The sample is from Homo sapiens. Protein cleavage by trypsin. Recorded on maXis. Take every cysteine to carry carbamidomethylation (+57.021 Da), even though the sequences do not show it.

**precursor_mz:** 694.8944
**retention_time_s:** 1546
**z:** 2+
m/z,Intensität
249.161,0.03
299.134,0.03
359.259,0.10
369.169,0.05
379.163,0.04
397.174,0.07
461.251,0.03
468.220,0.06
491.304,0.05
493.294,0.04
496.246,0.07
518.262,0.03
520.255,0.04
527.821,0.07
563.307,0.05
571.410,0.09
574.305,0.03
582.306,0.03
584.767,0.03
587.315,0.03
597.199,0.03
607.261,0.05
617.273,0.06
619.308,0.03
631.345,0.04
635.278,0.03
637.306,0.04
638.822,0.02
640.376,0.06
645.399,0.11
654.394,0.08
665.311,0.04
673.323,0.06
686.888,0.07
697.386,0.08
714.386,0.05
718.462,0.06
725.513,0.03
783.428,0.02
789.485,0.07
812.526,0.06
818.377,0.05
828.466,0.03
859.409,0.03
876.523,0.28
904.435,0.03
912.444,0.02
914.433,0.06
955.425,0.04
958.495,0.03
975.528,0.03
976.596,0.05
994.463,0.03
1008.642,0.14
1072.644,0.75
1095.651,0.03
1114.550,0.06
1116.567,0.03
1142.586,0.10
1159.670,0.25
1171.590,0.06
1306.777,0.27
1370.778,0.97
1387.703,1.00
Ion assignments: 359.259 [y3]; 571.410 [y5]; 718.462 [y6]; 789.485 [y7]; 876.523 [y8]; 1072.644 [y10]; 1159.670 [y11]; 818.377 [b8]; 812.526 [y8-CH4SO]; 1008.642 [y10-CH4SO]; 527.821 [y10-H2O++]; 299.134 [b3-H2O]; 397.174 [b4-NH3]; 496.246 [b5-NH3]; 914.433 [b9-NH3]
Putative IDs:
* QTSPVSAM(ox)LVLVK: 0.99
Modified residues: oxidation on M8
Formula: C61H109N15O19S
Explained intensity: 34%
Cleavages seen: 7 of 12
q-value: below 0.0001
Precursor neutral mass: 1387.774 Da